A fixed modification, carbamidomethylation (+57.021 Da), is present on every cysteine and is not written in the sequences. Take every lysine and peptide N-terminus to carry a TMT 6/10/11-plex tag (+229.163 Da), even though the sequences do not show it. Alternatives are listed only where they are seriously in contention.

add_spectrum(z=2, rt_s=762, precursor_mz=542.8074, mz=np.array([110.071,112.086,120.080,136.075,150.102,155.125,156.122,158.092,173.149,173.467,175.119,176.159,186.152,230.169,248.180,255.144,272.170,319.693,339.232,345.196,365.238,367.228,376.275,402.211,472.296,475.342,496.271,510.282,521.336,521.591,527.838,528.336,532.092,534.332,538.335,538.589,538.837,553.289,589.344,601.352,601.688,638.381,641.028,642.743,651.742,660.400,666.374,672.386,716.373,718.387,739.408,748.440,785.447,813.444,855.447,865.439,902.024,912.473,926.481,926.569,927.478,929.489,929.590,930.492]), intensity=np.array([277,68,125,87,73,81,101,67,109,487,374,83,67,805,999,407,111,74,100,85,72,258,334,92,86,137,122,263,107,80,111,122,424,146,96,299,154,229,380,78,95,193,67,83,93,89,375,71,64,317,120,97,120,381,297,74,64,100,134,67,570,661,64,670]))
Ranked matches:
1. HEGIFPR [near certain, 99%]
Modifications: only the fixed ones | Calculated mass: 1083.6028 Da | Intensity explained: 37% | Cleavages seen: 6 of 6 | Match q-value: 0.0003 | Protein: Putative myosin I binding protein (CTHT_0037770, G0S869) | Residues: 50-56 | Observed mass: 1083.600 Da
Matched peaks: intact tag at 230.169, y2-NH3 at 255.144, b5 at 813.444, y5 at 589.344, b4 at 666.374, y1 at 175.119, y6 at 718.387, H immonium at 110.071, b1 at 367.228, b3 at 553.289, a4 at 638.381, F immonium at 120.080, b2 at 496.271, a5 at 785.447, y2 at 272.170, a1 at 339.232, y3-NH3 at 402.211, R-NH3 immonium at 112.086, y1-NH3 at 158.092

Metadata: The sample is from Thermochaetoides thermophila. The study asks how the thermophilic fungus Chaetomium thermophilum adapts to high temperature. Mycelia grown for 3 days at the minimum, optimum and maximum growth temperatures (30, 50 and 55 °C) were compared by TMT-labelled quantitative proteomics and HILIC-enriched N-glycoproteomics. Sample details: strain: CGMCC 3.17990; material: mycelium; medium: CCM medium; time: 3 days growth; temperature: 30, 50 and 55 °C mixed in one TMT set; fraction: 7. Peptides were produced with trypsin as the protease. Mass spectrometer Q Exactive Plus, fragmentation HCD.